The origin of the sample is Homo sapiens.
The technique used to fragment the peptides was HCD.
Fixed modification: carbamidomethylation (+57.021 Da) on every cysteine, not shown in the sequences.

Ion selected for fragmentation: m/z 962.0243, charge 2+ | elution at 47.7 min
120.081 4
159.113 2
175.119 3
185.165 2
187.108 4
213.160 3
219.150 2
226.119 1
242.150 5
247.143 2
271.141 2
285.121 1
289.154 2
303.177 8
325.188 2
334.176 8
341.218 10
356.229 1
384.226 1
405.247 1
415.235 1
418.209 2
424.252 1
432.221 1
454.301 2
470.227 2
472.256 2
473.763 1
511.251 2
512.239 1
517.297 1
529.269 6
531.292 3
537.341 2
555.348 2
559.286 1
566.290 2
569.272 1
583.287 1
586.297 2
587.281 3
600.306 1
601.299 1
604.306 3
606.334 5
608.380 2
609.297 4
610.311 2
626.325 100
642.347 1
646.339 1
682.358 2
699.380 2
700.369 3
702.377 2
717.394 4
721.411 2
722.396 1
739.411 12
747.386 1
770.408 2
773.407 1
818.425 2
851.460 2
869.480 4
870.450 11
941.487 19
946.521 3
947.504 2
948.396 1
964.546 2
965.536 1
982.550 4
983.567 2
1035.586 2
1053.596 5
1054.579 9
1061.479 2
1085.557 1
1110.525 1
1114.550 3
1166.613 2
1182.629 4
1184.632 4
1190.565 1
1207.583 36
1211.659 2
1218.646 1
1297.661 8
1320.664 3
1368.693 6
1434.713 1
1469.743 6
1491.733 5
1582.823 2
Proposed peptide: VLQLTADQIAMLPPEQR
Confidence: 99%
PTMs: none
Chemical formula: C84H143N23O26S
Explained intensity: 61%
Bond coverage: 15 of 16
Precursor neutral mass: 1922.034 Da
Fragment assignments:
175.119 → y1+
185.165 → a2+
213.160 → b2+
242.150 → internal LQ
303.177 → y2+
341.218 → b3+
432.221 → y3+
454.301 → b4+
529.269 → y4+
537.341 → b5-H2O+
555.348 → b5+
608.380 → b6-H2O+
609.297 → y5-NH3+
626.325 → y5+
739.411 → y6+
851.460 → b8-H2O+
869.480 → b8+
870.450 → y7+
941.487 → y8+
964.546 → b9-H2O+
965.536 → b9-NH3+
982.550 → b9+
1035.586 → b10-H2O+
1053.596 → b10+
1054.579 → y9+
1166.613 → b11-H2O+
1182.629 → y10+
1184.632 → b11+
1297.661 → y11+
1368.693 → y12+
1469.743 → y13+
1582.823 → y14+